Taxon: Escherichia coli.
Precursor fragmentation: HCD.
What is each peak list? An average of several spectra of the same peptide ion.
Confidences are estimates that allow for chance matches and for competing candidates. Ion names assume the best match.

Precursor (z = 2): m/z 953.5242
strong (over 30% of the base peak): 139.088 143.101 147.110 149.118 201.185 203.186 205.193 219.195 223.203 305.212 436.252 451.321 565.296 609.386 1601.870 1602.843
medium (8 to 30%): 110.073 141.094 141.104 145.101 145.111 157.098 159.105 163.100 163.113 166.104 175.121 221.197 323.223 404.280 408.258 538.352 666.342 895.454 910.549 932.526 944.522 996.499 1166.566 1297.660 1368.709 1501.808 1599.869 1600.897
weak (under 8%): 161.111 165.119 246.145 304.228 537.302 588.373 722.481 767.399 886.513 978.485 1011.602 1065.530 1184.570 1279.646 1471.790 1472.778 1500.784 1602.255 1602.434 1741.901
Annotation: 305.212 [intact tag], 408.258 [a1], 436.252 [b1], 451.321 [y1], 537.302 [a2], 538.352 [y2], 565.296 [b2], 609.386 [y3], 666.342 [b3], 722.481 [y4], 767.399 [b4], 895.454 [b5], 910.549 [y6], 944.522 [parent-H2O++], 978.485 [b6-H2O], 996.499 [b6], 1011.602 [y7], 1065.530 [b7-H2O], 1166.566 [b8-H2O], 1184.570 [b8], 1279.646 [b9-H2O], 1297.660 [b9], 1368.709 [b10]
Likeliest peptide: [iTRAQ8plex]-METTQTSTIASK[iTRAQ8plex] [99%]
Intensity explained: 33%
From protein: Serine transporter SdaC (sdaC, P0AAD6)
Taxon: Escherichia coli